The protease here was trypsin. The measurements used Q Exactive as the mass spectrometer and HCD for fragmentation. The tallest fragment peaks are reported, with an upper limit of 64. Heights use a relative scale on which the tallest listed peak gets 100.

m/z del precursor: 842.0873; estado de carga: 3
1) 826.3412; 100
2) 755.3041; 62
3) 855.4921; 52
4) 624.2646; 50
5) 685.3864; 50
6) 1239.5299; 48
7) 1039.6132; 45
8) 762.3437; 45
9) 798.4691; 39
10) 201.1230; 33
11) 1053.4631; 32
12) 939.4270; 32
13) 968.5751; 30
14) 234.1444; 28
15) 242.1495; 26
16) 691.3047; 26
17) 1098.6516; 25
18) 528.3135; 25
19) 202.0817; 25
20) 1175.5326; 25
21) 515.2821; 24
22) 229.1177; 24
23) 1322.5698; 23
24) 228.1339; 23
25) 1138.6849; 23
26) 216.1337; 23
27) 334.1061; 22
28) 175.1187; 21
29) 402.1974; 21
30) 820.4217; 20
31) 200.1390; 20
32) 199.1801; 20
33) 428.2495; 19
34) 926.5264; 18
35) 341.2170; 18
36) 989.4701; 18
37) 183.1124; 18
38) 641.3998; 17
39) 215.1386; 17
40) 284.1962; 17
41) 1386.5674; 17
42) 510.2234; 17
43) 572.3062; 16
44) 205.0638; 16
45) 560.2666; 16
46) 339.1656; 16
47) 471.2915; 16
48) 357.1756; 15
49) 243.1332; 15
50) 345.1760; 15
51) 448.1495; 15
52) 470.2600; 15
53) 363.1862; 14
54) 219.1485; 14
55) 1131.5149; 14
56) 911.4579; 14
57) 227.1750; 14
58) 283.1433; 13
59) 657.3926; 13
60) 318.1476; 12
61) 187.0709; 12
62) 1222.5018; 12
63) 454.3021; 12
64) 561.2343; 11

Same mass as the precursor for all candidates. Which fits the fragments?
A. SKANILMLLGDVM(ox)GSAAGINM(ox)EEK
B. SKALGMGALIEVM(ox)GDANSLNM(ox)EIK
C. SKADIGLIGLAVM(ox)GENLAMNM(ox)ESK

Option C: SKADIGLIGLAVM(ox)GENLAMNM(ox)ESK. b and y ions matched: 1 for A, 1 for B and 21 for C.

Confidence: 99%
Annotation:
y7: 826.34
y6: 755.30
b9: 855.49
y5: 624.26
b7: 685.39
y11: 1239.53
b11: 1039.61
y7-CH4SO: 762.34
b8: 798.47
DI-CO internal: 201.12
y9: 1053.46
y8: 939.43
b10: 968.58
y2: 234.14
GLA internal: 242.15
y6-CH4SO: 691.30
y11-CH4SO: 1175.53
b5: 515.28
DI internal: 229.12
y12-CH4SO: 1322.57
NL internal: 228.13
b12: 1138.68
b2: 216.13
M(ox)GE internal: 334.11
b4: 402.20
KA internal: 200.14
LI-CO internal: 199.18
b9(2+): 428.25
GLIG internal: 341.22
y9-CH4SO: 989.47
IGL internal: 284.20
y12: 1386.57
y4: 510.22
b6: 572.31
M(ox)G internal: 205.06
y5-CH4SO: 560.27
ENL-H2O internal: 339.17
ENL internal: 357.18
y3-H2O: 345.18
M(ox)GEN internal: 448.15
y3: 363.19
LI internal: 227.18
a7: 657.39
AVM(ox) internal: 318.15
AD internal: 187.07
y11-NH3: 1222.50